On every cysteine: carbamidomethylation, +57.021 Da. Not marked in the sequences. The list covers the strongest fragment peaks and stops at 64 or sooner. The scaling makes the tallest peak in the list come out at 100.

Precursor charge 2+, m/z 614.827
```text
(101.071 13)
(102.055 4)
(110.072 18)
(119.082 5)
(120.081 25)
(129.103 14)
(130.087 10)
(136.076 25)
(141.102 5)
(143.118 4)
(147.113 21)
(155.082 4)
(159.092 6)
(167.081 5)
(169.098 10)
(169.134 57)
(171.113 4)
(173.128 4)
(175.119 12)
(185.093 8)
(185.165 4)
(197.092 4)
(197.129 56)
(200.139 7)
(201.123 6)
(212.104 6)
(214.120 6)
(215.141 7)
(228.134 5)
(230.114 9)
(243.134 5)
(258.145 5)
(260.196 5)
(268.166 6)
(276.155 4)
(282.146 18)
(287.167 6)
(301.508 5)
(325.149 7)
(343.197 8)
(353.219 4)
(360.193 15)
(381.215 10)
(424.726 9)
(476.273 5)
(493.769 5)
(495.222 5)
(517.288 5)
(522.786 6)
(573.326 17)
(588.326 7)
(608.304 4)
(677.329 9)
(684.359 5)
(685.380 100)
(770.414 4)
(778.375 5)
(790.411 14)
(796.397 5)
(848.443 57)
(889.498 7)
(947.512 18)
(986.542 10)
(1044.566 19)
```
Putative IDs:
1. (+42.01)-AAPVYPAWVGR [99%]
PTMs: acetylation on the N-terminus
Molecular formula: C59H85N15O14
Theoretical neutral mass: 1227.6400 Da
Explained intensity: 60%
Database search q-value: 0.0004
From protein: Coiled-coil-helix-coiled-coil-helix domain containing 1 (CHCHD1, A0A8V0ZBB3)
Taxon: Gallus gallus
Order not shown by the fragments: A1-A2, W8-G10
Peak annotations: 685.380 [y6] | 848.443 [y7] | 169.134 [int. PV-CO] | 197.129 [int. PV] | 136.076 [Y immonium] | 1044.566 [y9] | 947.512 [y8] | 282.146 [b3] | 360.193 [int. PVY] | 175.119 [y1] | 381.215 [b4] | 169.098 [int. AP] | 424.726 [y7²⁺] | 343.197 [y6²⁺] | 185.093 [b2] | 588.326 [y5] | 159.092 [W immonium] | 268.166 [int. APV] | 522.786 [y9²⁺] | 167.081 [b2-H2O] | 141.102 [int. AP-CO] | 517.288 [y4] | 353.219 [a4]

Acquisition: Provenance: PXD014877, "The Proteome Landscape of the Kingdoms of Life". Conditions of this sample: organism: Gallus gallus; fraction: high-pH fraction 7. Proteins were subjected to digestion with trypsin. The measurements used Q Exactive as the mass spectrometer and HCD for fragmentation.